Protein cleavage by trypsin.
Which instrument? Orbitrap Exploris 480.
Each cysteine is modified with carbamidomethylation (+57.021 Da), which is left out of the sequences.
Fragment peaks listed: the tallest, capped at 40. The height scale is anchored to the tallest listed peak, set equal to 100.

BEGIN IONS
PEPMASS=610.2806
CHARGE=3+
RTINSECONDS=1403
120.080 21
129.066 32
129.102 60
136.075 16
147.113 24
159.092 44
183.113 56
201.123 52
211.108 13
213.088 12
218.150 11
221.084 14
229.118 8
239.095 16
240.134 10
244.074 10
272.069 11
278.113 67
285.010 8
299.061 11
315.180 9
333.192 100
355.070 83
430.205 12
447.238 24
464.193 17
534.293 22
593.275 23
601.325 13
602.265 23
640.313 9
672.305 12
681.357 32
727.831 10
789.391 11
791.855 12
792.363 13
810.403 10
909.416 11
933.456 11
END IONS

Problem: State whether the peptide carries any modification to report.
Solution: Affirmative: oxidation on M7.

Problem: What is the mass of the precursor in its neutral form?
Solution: Applying (m/z − 1.00728) × 3 yields 1827.820 Da.

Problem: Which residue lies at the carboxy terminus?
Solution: Lysine, symbol K.

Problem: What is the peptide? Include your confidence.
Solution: EVEQKEM[Oxidation]EEFSTQAK
Confidence: high

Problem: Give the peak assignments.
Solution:
y1+	147.113
y2+	218.150
y5+	534.293
y6+	681.357
y7+	810.403
y11++	672.305
b2+	229.118
y1-H2O+	129.102
y11-CH4SO++	640.313
y12-NH3++	727.831
y13-H2O++	791.855
b2-H2O+	211.108
a2+	201.123
imm F	120.080
y13-H2O++ isotope	792.363

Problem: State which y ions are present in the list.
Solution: y1, y2, y5, y6, y7 and y11.

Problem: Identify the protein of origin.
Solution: Apolipoprotein M (A0A8C4EC96), residues 152 to 166.

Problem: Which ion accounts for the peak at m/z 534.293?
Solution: Identity of m/z 534.293: y5+ - the last 5 residues (STQAK), charge 1+.